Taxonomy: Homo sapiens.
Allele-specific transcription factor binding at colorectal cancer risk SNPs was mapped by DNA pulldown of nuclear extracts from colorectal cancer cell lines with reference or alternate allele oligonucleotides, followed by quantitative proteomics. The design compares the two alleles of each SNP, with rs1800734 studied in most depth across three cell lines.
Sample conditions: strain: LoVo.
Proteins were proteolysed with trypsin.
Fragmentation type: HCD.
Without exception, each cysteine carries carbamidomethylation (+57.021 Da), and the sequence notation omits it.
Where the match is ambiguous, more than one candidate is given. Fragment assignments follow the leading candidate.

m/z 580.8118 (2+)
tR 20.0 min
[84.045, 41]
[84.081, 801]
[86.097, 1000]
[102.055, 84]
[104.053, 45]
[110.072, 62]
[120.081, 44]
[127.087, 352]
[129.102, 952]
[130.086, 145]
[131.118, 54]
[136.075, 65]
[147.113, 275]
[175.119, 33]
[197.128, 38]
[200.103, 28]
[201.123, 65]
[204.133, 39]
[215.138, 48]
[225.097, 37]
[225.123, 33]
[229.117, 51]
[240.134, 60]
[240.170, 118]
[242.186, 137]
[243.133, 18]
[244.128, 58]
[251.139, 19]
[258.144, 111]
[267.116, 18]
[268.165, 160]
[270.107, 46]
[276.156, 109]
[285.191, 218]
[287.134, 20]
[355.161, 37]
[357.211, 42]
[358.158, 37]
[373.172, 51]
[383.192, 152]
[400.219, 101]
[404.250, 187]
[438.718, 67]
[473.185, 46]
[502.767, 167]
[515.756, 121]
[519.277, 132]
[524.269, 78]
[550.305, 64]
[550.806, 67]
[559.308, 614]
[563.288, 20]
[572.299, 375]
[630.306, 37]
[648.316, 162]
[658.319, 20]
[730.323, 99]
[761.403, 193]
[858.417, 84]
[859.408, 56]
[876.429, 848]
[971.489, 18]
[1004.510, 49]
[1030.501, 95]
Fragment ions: {"y1+ +K": 147.11, "y2+ +E": 276.16, "y3+ +K": 404.25, "y4+ +D": 519.28, "y5+ +E": 648.32, "y6+ +L": 761.40, "y7+ +D": 876.43, "y7++": 438.72, "y8++ +K": 502.77, "b2+ +(carb)-LK": 285.19, "b3+ +D": 400.22, "y1-NH3+": 130.09, "y2-H2O+": 258.14, "y4-H2O++": 251.14, "y5-H2O+": 630.31, "y7-H2O+": 858.42, "y7-NH3+": 859.41, "b2-NH3+": 268.17, "b3-NH3+": 383.19, "a1+": 129.10, "precursor-NH3++": 572.30, "internal DL-CO": 201.12, "internal LE-CO": 215.14, "internal LE-H2O": 225.12, "internal DL": 229.12, "internal LE": 243.13, "internal KD": 244.13, "internal EDK-H2O": 355.16, "internal KDL": 357.21, "internal DLE": 358.16, "internal EDK": 373.17, "internal DLED": 473.19, "immonium E-H2O": 84.05, "immonium K-NH3": 84.08, "immonium L/I": 86.10, "immonium E": 102.06}
Plausible peptides:
1. (carb)-LKDLEDKEK (prob. 0.99)
Chemical formula: C49H85N13O19
Explained intensity: 74%
Backbone bonds with an ion: 8 of 8
Taxon: Homo sapiens